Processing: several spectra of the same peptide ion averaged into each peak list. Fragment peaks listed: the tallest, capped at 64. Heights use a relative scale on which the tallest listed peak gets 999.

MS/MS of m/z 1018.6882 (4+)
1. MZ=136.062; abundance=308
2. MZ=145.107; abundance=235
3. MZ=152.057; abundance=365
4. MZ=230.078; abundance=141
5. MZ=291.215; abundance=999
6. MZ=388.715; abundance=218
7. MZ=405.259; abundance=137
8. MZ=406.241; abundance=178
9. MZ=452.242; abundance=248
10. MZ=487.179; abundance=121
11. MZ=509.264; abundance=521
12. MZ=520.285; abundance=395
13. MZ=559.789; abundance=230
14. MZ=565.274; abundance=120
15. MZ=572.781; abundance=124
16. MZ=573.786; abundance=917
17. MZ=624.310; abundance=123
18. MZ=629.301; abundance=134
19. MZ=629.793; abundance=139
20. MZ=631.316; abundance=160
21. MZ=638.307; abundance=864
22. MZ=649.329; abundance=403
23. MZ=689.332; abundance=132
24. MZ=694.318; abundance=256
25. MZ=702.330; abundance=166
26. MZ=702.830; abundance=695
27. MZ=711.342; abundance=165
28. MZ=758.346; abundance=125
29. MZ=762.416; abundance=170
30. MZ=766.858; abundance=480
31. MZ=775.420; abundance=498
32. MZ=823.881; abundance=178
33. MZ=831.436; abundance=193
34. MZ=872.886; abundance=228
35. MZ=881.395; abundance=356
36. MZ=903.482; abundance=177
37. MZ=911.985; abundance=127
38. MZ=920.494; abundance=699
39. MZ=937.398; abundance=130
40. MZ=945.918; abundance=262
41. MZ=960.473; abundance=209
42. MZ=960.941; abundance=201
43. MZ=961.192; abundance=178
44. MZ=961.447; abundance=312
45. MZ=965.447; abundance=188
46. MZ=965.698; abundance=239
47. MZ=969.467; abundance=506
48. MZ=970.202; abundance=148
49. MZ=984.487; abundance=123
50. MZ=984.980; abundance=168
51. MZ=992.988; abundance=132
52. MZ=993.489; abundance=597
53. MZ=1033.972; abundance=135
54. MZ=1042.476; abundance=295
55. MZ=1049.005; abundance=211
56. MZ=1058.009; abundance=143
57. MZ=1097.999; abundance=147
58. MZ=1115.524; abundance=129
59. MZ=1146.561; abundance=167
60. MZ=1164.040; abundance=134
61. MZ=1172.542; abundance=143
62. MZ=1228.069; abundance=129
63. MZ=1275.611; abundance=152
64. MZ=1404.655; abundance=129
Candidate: [+144.1021]-EK[+144.1021]NDQNEEEQNDEPTNK[+144.1021]NS[+79.9663]EEES[+79.9663]IENDK[+144.1021]
ID confidence: moderate
Close rivals: [+144.1021]-EK[+144.1021]NDQNEEEQNDEPT[+79.9663]NK[+144.1021]NSEEES[+79.9663]IENDK[+144.1021], very low
Localization is not certain.
Peak assignments for the leading candidate: y1 = 291.215, y2 = 406.241, y3 = 520.285, y4 = 649.329, y5 = 762.416, b4 = 775.420, b5 = 903.482, b5^2 = 452.242, b6^2 = 509.264, b7 = 1146.561, b7^2 = 573.786, b8 = 1275.611, b8^2 = 638.307, b9 = 1404.655, b9^2 = 702.830, b10^2 = 766.858, b11^2 = 823.881, b12^2 = 881.395, b13^2 = 945.918, y4-H2O = 631.316, y6-H3PO4 = 831.436, y7-H3PO4 = 960.473, y15-H3PO4^2 = 1042.476, b7-NH3^2 = 565.274, b8-H2O^2 = 629.301, b8-NH3^2 = 629.793, b9-NH3^2 = 694.318, b10-NH3^2 = 758.346, b12-NH3^2 = 872.886, b13-NH3^2 = 937.398, int ND = 230.078, int DQNE = 487.179, intact tag = 145.107

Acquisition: Sample organism: Plasmodium falciparum. Tandem mass spectra were obtained by HCD.